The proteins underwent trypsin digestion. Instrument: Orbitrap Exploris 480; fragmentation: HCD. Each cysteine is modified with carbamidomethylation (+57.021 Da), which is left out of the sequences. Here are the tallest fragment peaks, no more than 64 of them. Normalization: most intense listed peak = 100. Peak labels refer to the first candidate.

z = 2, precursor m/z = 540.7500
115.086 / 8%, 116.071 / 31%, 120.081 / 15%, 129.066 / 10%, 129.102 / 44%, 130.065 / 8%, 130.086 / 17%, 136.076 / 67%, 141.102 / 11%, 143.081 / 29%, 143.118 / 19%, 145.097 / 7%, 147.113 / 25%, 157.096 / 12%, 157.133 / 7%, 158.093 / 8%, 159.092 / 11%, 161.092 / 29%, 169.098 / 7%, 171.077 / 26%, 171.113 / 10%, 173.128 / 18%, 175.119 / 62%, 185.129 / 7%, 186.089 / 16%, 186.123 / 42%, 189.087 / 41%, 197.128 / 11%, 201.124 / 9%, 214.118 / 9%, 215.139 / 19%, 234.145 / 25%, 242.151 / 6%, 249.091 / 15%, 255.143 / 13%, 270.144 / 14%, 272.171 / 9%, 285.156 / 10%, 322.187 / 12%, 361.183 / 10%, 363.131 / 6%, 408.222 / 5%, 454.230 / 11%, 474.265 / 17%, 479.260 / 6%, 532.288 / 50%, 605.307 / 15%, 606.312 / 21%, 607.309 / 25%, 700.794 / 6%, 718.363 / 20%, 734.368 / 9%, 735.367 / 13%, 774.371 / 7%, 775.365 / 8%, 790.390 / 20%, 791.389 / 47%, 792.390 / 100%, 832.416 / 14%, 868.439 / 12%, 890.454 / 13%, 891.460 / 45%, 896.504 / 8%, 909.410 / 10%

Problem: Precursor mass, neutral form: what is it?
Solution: The calculation (m/z − 1.00728) × 2 returns 1079.485 Da.

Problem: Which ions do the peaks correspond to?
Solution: 175.119 y1 +R, 272.171 y2 +P, 532.288 y4 +PY, 718.363 y5 +W, 832.416 y6 +N, 249.091 b2 +M(ox)T, 363.131 b3 +N, 158.093 y1-17, 255.143 y2-17, 136.076 immonium Y, 159.092 immonium W

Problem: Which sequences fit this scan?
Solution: M(ox)TNWPYPR, probability 99%
Another precursor seems to contribute: STVGQMLADR/2 at m/z 539.27, with 189.087 b2, 361.183 y3, 474.265 y4, 605.307 y5, 790.390 y7